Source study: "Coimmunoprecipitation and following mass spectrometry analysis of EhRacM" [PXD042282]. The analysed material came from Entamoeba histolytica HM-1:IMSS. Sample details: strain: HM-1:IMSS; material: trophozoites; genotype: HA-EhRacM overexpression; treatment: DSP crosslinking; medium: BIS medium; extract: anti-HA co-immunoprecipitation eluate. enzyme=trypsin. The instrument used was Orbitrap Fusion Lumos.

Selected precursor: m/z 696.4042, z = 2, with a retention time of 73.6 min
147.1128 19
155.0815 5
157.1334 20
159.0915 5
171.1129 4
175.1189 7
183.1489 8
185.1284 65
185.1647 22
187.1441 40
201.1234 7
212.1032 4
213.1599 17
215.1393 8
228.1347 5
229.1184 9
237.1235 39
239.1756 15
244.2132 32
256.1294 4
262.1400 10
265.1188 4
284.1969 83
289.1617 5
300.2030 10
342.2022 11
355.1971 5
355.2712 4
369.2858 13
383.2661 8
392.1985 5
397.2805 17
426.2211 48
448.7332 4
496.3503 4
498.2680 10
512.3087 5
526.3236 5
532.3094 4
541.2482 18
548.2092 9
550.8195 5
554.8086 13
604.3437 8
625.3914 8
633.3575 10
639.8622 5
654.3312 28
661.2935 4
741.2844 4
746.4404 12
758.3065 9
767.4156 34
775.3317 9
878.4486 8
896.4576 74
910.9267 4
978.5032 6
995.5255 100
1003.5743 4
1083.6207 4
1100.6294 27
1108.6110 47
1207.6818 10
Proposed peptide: LAVIVEILDHNR
Confidence: 99%
Could also be: none
Calculated monoisotopic mass: 1390.7932 Da
Error: +0.4 ppm
Measured neutral mass: 1390.794 Da
Order not shown by the fragments: none
What each peak is:
a2	157.1334
internal AV	171.1129
y1	175.1189
b2	185.1284
internal VI-CO	185.1647
internal VE-CO	201.1234
internal VI	213.1599
internal VE	229.1184
b3	284.1969
y2	289.1617
internal IVE	342.2022
a4	369.2858
internal AVIV	383.2661
b4	397.2805
y3	426.2211
y7(2+)	448.7332
b5	496.3503
y8(2+)	498.2680
y4	541.2482
y9(2+)	554.8086
y10(2+)	604.3437
b6	625.3914
y11(2+)	639.8622
y5	654.3312
y6	767.4156
y7-H2O	878.4486
y7	896.4576
y8-NH3	978.5032
y8	995.5255
y9	1108.6110
y10	1207.6818
Likely co-fragmented peptide: DGNNFINPLPGTVITQGVTK (3+), giving y1 147.1128, y5 532.3094, b5 548.2092, y6 633.3575, b6 661.2935, y7 746.4404, b7 775.3317, y10 1003.5743, y11 1100.6294